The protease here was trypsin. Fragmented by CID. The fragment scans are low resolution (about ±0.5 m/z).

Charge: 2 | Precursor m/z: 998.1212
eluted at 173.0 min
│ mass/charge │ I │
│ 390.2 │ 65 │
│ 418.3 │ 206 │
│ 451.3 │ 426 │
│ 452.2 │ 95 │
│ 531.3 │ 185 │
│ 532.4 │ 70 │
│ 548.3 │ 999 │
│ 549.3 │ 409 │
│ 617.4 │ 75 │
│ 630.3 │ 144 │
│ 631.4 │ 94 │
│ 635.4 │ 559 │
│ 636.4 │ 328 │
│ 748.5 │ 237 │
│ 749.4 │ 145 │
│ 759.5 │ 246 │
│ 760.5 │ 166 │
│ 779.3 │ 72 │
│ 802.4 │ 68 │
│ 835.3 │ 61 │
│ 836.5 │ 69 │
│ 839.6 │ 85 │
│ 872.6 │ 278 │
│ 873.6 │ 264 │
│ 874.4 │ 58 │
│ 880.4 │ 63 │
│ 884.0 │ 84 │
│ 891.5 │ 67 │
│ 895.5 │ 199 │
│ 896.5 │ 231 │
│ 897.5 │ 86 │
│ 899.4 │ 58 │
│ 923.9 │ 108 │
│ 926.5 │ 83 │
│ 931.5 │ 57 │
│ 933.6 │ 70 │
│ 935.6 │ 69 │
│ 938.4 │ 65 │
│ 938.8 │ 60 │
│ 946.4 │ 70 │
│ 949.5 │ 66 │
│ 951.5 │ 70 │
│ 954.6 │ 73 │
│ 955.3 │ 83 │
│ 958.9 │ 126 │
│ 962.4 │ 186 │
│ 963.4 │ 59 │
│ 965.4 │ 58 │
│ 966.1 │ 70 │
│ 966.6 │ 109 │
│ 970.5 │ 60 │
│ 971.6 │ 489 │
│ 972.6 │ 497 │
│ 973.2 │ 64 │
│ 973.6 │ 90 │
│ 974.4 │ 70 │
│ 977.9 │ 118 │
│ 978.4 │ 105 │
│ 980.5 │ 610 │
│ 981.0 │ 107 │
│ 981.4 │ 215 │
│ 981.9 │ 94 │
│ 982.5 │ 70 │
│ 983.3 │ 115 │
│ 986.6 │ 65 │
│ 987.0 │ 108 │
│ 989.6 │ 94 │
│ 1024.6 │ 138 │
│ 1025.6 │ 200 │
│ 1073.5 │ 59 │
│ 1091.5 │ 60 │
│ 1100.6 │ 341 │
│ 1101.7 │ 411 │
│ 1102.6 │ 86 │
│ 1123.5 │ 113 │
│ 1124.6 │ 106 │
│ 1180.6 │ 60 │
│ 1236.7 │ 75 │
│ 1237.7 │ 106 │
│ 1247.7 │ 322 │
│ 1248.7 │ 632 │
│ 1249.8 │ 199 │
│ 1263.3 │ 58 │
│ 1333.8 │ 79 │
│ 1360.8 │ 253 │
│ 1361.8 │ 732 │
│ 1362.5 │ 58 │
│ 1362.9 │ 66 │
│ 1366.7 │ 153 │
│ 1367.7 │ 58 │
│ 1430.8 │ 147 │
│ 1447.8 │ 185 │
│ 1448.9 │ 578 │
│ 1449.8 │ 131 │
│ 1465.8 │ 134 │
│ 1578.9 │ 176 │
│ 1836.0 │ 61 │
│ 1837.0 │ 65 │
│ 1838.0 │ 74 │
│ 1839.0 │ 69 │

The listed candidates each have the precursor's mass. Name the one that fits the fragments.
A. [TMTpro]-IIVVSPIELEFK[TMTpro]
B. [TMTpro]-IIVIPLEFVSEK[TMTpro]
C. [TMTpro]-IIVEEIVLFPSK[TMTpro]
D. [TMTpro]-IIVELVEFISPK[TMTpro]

D
Matched b and y fragment ions: 4 for A, 4 for B, 10 for C and 18 for D.

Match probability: 99%
Marked peaks:
390.2 → a1
418.3 → b1
451.3 → y1
452.2 → y1 isotope
531.3 → b2
532.4 → b2 isotope
548.3 → y2
549.3 → y2 isotope
617.4 → y3-H2O
630.3 → b3
635.4 → y3
748.5 → y4
749.4 → y4 isotope
759.5 → b4
872.6 → b5
895.5 → y5
954.6 → b6-NH3
971.6 → b6
1024.6 → y6
1100.6 → b7
1123.5 → y7
1236.7 → y8
1247.7 → b8
1360.8 → b9
1447.8 → b10